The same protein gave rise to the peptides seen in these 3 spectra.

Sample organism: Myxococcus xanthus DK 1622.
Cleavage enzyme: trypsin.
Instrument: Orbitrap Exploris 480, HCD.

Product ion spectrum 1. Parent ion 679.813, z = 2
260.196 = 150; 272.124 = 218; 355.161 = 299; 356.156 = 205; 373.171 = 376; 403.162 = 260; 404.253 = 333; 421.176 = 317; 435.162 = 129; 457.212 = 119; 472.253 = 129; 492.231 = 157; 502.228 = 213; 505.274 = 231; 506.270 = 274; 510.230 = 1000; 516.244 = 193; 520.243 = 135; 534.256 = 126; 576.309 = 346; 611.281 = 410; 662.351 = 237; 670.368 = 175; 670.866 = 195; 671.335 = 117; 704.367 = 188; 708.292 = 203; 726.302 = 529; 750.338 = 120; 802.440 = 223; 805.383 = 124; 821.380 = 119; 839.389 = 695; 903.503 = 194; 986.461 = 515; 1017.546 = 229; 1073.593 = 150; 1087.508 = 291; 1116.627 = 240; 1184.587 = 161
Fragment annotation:
m/z 272.124: b3
m/z 355.161: b4-H2O
m/z 356.156: y3
m/z 373.171: b4
m/z 502.228: b5-H2O
m/z 510.230: y5
m/z 520.243: b5
m/z 611.281: y6
m/z 708.292: y7-H2O
m/z 726.302: y7
m/z 821.380: y8-H2O
m/z 839.389: y8
m/z 986.461: y9
m/z 1087.508: y10
Hits:
* GDVTFLDTPGHEA (firm)

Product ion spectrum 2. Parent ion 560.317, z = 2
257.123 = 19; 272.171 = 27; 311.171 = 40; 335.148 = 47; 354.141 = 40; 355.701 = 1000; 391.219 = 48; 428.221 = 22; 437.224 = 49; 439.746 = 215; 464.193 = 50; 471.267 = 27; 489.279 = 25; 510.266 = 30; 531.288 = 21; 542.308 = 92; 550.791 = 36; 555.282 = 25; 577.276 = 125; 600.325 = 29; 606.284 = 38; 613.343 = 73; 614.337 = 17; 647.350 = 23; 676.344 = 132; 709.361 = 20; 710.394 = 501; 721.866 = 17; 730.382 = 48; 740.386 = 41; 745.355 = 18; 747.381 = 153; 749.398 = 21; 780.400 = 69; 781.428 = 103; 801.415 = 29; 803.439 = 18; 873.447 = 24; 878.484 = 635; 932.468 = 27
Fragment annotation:
m/z 272.171: y2
m/z 311.171: int. APAA
m/z 355.701: y7++
m/z 391.219: y8++
m/z 439.746: y9++
m/z 471.267: y4
m/z 489.279: y10++
m/z 542.308: y5
m/z 613.343: y6
m/z 710.394: y7
m/z 781.428: y8
m/z 878.484: y9
Hits:
* AAVPAPAAAQPR (firm)

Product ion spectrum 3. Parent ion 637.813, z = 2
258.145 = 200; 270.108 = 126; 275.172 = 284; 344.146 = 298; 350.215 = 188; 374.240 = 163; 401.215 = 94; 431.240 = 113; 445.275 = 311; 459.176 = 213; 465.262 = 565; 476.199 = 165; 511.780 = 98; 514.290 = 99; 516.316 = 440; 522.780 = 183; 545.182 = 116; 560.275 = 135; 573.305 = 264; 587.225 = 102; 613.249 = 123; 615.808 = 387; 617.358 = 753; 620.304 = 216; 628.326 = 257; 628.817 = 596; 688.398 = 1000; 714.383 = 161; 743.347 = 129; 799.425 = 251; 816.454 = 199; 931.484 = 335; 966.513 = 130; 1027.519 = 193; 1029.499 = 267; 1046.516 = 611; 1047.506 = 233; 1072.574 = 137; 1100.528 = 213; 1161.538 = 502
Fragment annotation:
m/z 258.145: y2-NH3
m/z 275.172: y2
m/z 344.146: b3
m/z 374.240: y3
m/z 445.275: y4
m/z 459.176: b4
m/z 516.316: y5
m/z 587.225: b5
m/z 617.358: y6
m/z 628.817: parent-H2O++
m/z 688.398: y7
m/z 799.425: y8-NH3
m/z 816.454: y8
m/z 931.484: y9
m/z 1029.499: y10-NH3
m/z 1046.516: y10
m/z 1161.538: y11
Hits:
* LDDDQATAAVQK (firm)

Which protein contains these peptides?
Translation initiation factor IF-2 (infB, Q1DAM6).

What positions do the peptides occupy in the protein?
LDDDQATAAVQK (43-54), AAVPAPAAAQPR (197-208), GDVTFLDTPGHEA (619-631).

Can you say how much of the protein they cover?
Residue count: 37 covered of 1072 total (3%).